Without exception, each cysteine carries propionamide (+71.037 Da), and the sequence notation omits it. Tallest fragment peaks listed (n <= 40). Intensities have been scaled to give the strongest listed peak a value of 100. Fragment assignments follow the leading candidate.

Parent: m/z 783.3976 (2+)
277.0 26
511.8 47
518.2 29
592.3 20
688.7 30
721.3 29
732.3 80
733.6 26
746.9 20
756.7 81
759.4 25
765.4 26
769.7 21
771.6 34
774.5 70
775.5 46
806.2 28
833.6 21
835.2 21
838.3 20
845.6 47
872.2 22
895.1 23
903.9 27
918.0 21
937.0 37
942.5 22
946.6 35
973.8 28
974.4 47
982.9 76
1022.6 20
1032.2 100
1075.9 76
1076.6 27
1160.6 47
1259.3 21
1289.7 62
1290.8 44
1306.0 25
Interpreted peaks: {"y4": 518.2, "y6 +TI": 732.3, "y7 +I": 845.6, "y8 +E": 974.4, "y10 +GE": 1160.6, "y11 +E": 1289.7, "b2 +YL": 277.0, "b5 +EGE": 592.3, "b6 +E": 721.3, "parent-H2O 2+": 774.5, "y11 isotope": 1290.8}
Match: YLEGEEITIEEIK
Conf.: 99%
Lower-ranked matches: none
Mods: none
Elemental formula: C70H112N14O26
Calculated mass: 1564.7872 Da
Intensity explained: 33%
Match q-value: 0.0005
From protein: Elongation factor G (fusA, A0A4P9C8N5)
Position in protein: 229-241

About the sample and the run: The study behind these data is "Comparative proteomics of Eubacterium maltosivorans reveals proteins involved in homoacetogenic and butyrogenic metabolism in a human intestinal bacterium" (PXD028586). The analysed material came from Eubacterium maltosivorans. The sample: material: cells; time: late exponential phase. Proteins were digested with trypsin. Fragmentation: CID; instrument: LTQ Orbitrap. Fragments were measured at unit resolution, so match them within 0.5 m/z.